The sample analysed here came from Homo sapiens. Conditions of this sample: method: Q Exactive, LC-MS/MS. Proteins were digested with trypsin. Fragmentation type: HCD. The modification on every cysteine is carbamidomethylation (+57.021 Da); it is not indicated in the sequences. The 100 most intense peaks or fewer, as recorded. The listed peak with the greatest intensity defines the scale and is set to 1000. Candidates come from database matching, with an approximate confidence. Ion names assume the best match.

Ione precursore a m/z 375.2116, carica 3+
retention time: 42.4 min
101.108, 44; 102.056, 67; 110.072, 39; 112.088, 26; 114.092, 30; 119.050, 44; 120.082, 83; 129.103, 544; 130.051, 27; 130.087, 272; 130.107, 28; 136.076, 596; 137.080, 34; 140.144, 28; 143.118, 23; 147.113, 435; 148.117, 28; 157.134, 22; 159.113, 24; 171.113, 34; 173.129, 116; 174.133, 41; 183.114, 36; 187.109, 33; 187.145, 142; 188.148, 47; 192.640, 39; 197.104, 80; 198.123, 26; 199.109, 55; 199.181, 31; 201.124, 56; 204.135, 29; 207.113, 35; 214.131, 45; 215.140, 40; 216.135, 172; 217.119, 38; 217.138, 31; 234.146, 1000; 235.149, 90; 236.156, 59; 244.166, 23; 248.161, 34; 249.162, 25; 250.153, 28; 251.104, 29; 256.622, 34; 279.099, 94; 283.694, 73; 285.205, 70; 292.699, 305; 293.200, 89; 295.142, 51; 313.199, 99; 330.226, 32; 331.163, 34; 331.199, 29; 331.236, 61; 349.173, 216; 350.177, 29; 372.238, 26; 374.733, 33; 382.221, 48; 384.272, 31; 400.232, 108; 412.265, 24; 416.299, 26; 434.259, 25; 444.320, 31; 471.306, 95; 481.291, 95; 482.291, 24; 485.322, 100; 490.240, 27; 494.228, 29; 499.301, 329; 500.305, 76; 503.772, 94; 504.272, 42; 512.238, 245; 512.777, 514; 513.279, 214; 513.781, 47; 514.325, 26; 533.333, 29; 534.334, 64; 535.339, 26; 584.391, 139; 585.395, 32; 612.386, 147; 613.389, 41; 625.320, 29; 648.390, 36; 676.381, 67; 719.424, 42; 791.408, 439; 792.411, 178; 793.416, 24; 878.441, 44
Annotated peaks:
  147.11 y1
  234.15 y2
  349.17 y3
  512.24 y4
  256.62 y4²⁺
  625.32 y5
  512.78 y9²⁺
  313.20 b3
  412.27 b4
  499.30 b5
  250.15 b5²⁺
  612.39 b6
  130.09 y1-NH3
  216.14 y2-H2O
  217.12 y2-NH3
  331.16 y3-H2O
  494.23 y4-H2O
  503.77 y9-H2O²⁺
  198.12 b4-NH3²⁺
  481.29 b5-H2O
  129.10 a2
  285.21 a3
  384.27 a4
  471.31 a5
  584.39 a6
  159.11 internal VS-CO
  173.13 internal SI-CO
  183.11 internal SI-H2O
  187.11 internal VS
  201.12 internal SI
  214.13 internal GR
  251.10 internal YD-CO
  279.10 internal YD
  400.23 internal GRVS
  101.11 K immonium
  112.09 R-NH3 immonium
  136.08 Y immonium
  130.11 a2 iso1
  137.08 Y immonium iso1
  148.12 y1 iso1
  217.14 y2-H2O iso1
  235.15 y2 iso1
  350.18 y3 iso1
  482.29 b5-H2O iso1
  500.31 b5 iso1
  504.27 y9-H2O²⁺ iso1
  513.28 y9²⁺ iso1
  513.78 y9²⁺ iso2
  585.40 a6 iso1
  613.39 b6 iso1
Best hit: VGRVSIYDSK, confident, 99%
Modifications: none; Formula: C49H82N14O16; Matched intensity: 69%; Bond coverage: 8 of 9; Stretches of unproven order: G2-R3